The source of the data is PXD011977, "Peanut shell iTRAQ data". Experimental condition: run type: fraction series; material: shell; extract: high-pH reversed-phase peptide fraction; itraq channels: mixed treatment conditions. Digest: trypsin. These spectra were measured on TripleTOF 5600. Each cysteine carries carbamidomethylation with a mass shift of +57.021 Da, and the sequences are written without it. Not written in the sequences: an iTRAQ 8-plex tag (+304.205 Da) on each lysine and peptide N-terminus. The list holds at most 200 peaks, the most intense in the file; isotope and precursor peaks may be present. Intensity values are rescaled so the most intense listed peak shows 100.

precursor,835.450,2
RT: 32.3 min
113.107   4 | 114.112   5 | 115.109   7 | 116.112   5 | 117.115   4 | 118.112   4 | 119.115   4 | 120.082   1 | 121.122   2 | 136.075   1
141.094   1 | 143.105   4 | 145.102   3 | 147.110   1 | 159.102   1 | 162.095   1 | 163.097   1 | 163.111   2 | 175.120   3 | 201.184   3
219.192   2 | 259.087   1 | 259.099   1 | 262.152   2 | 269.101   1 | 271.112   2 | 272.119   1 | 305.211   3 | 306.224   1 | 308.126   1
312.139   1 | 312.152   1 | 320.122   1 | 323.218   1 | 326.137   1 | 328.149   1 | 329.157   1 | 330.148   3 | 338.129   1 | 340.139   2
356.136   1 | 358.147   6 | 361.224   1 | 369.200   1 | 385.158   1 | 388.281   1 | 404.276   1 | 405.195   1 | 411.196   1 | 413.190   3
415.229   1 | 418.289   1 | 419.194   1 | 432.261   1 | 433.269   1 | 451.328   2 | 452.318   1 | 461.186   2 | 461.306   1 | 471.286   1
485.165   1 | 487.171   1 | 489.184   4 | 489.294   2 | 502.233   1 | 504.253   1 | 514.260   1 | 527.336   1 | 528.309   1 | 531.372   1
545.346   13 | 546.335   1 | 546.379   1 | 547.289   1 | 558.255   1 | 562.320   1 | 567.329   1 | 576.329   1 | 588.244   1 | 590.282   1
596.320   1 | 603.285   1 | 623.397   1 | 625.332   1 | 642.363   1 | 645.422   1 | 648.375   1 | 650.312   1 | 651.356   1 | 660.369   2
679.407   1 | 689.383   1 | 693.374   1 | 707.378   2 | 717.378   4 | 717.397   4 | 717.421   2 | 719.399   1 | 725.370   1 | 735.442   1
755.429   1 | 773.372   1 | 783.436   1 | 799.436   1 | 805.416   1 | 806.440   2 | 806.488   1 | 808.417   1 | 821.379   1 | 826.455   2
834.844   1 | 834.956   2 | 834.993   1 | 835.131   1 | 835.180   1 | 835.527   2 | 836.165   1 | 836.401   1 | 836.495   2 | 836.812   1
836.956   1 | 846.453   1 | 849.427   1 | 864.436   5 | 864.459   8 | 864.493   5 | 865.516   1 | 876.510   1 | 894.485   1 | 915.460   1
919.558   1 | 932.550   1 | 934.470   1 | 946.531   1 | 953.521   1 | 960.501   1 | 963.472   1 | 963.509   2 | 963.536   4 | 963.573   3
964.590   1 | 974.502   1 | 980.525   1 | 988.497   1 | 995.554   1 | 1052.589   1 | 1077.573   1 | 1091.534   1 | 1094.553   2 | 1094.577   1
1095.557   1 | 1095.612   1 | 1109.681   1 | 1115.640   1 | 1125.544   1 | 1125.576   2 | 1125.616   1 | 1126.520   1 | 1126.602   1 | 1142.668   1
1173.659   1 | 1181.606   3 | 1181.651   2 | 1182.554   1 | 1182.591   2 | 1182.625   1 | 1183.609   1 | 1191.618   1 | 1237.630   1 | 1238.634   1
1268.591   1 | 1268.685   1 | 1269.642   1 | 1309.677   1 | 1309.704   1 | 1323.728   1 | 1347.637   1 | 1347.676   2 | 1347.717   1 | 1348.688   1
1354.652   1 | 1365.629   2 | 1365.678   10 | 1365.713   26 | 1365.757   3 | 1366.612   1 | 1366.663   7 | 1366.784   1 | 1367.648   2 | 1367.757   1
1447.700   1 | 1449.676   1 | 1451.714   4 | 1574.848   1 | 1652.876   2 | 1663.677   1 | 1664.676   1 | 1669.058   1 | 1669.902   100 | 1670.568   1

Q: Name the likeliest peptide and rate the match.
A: PSSMVFGDLAVSR
ID confidence: near certain

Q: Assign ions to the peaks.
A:
113.11 → tag reporter
114.11 → tag reporter
115.11 → tag reporter
116.11 → tag reporter
117.12 → tag reporter
118.11 → tag reporter
119.12 → tag reporter
121.12 → tag reporter
175.12 → y1
262.15 → y2
305.21 → tag ion
361.22 → y3
415.23 → y4-NH3
432.26 → y4
461.31 → a2
471.29 → b2-H2O
489.29 → b2
527.34 → y5-H2O
528.31 → y5-NH3
545.35 → y5
576.33 → b3
642.36 → y6-H2O
660.37 → y6
707.38 → b4
717.40 → y7
806.44 → b5
826.46 → prec-H2O 2+
846.45 → y8-H2O
864.46 → y8
953.52 → b6
963.54 → y9
1094.55 → y10
1095.56 → y10 isotope
1125.54 → b8
1181.61 → y11
1238.63 → b9
1309.68 → b10
1669.90 → prec

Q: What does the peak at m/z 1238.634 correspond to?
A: mz=1238.634; ion=b9; description=the first 9 residues (PSSMVFGDL), charge 1+

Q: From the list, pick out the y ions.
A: y1, y2, y3, y4, y5, y6, y7, y8, y9, y10 and y11.

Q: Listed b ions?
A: b2, b3, b4, b5, b6, b8, b9 and b10.

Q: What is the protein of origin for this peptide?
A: Peptidase A1 domain-containing protein (Ahy_A08g041108, A0A445C1N1), residues 299 to 311 (not unique: other genes encoding it, 1).